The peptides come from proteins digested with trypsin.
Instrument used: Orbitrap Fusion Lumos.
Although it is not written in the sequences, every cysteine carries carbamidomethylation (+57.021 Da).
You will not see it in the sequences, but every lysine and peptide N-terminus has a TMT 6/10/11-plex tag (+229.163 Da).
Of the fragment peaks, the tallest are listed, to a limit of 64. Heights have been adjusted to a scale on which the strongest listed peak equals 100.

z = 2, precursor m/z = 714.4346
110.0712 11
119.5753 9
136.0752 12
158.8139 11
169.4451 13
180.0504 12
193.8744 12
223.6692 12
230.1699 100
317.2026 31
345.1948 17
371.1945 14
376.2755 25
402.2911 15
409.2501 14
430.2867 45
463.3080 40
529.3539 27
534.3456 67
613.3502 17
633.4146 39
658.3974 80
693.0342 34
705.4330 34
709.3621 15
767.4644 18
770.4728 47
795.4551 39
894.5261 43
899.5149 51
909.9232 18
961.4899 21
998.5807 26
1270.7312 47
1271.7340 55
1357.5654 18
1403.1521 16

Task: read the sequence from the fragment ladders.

The precursor at m/z 714.4346 with charge 2+ has a neutral mass of 1426.855 Da.

y series, read from the C-terminus, starting from water plus a proton (19.018):
y1 376.2755: +357.2577 = K(+229.16)
y2 463.3080: +87.0325 = S
y3 534.3456: +71.0376 = A
y4 633.4146: +99.0690 = V
y5 770.4728: +137.0582 = H
y6 899.5149: +129.0421 = E
y7 998.5807: +99.0658 = V
Last y ion to whole peptide (MH+): 429.28 = possibly L/I + S, or T + V, after taking off the terminal +229.16

b series, read from the N-terminus, beginning at a proton (1.007):
b1 317.2026: +316.1953 = S with the terminal +229.16
b2 430.2867: +113.0841 = L/I
b3 529.3539: +99.0672 = V
b4 658.3974: +129.0435 = E
b5 795.4551: +137.0577 = H
b6 894.5261: +99.0710 = V
From: last b ion; to: whole peptide (MH+ - H2O); difference: 515.33 = residues not identified by this step

Assigned peptide SIVEHVASK, theoretical mass 1426.855 Da. Telling L from I takes more than these masses.

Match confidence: confident, 99%
Fragment matches:
376.2755,y1
463.3080,y2
534.3456,y3
633.4146,y4
770.4728,y5
899.5149,y6
998.5807,y7
317.2026,b1
430.2867,b2
529.3539,b3
658.3974,b4
795.4551,b5
894.5261,b6
402.2911,a2
767.4644,a5
705.4330,p-H2O^2
110.0712,imm H
230.1699,tag ion